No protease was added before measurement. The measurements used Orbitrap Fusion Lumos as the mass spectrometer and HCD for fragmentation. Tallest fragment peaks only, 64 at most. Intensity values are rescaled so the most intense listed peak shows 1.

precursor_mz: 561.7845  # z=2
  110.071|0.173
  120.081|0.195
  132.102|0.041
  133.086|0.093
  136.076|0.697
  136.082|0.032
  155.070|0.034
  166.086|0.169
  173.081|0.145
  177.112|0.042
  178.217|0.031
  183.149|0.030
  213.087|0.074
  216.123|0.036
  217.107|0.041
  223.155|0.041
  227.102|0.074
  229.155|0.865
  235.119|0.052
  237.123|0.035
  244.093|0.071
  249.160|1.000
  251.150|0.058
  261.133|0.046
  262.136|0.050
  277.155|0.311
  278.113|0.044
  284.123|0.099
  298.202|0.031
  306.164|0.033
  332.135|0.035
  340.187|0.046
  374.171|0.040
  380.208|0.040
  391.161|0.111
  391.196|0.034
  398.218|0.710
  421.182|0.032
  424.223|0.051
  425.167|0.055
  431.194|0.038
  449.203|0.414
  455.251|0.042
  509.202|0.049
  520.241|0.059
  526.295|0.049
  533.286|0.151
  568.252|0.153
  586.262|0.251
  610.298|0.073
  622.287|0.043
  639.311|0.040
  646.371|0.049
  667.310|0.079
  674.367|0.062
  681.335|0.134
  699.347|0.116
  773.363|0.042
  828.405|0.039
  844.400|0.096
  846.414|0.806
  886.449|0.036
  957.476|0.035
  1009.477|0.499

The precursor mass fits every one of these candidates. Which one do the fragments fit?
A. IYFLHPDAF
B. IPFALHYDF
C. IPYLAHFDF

IYFLHPDAF, listed as A. Matched fragment ions of the b and y series: 12 for A, 3 for B and 3 for C.

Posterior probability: 99%
Assigned peaks: 110.07: immonium H, 120.08: immonium F, 136.08: immonium Y, 166.09: y1, 213.09: internal PD, 223.16: internal LH-28, 235.12: internal HP, 237.12: y2, 249.16: a2, 251.15: internal LH, 277.16: b2, 284.12: internal PDA, 398.22: internal FLH, 421.18: internal HPDA, 424.22: b3, 431.19: y4-18, 449.20: y4, 568.25: y5-18, 586.26: y5, 646.37: a5, 674.37: b5, 681.34: y6-18, 699.35: y6, 828.41: y7-18, 846.41: y7, 886.45: b7, 957.48: b8, 1009.48: y8